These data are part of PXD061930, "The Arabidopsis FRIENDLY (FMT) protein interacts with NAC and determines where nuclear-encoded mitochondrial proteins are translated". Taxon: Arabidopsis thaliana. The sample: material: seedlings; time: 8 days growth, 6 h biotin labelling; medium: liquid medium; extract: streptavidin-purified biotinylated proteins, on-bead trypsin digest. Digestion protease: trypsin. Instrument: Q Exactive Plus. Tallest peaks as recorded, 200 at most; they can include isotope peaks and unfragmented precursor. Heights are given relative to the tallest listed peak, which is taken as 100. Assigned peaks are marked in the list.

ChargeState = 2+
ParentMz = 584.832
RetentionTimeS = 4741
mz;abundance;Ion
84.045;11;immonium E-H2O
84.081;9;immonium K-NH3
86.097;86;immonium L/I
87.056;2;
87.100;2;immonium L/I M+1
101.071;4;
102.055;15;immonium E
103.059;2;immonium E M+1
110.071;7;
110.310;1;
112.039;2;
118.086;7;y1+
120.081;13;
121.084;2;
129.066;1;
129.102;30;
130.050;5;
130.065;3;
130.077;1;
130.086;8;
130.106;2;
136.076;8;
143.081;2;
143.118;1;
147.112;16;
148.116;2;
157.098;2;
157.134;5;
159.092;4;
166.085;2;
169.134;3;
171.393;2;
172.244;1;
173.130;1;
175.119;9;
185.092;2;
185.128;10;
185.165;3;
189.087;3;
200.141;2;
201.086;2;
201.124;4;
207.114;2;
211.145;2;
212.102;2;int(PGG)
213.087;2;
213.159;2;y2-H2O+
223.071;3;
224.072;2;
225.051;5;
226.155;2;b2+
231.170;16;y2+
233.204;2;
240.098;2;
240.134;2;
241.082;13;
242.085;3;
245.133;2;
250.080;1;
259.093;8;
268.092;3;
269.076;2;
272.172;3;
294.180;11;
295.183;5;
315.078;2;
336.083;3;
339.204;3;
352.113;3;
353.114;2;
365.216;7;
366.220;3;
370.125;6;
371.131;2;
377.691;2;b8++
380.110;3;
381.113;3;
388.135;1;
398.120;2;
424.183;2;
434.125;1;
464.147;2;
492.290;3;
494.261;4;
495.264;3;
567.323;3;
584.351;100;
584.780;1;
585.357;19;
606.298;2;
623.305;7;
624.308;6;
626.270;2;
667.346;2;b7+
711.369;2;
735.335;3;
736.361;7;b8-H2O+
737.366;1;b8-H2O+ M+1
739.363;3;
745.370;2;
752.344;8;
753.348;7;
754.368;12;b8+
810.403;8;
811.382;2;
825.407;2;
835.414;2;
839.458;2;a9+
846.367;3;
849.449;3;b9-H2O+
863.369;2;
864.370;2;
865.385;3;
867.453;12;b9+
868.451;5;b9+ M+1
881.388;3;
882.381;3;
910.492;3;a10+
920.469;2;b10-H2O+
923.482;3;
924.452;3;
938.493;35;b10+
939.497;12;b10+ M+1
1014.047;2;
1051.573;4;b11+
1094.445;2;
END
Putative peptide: KPPGGETSIALV [99%]
Intensity explained: 34%
Bond coverage: 6 of 11
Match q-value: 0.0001
Measured neutral mass: 1167.649 Da
Order not shown by the fragments: K1-P2, P3-T7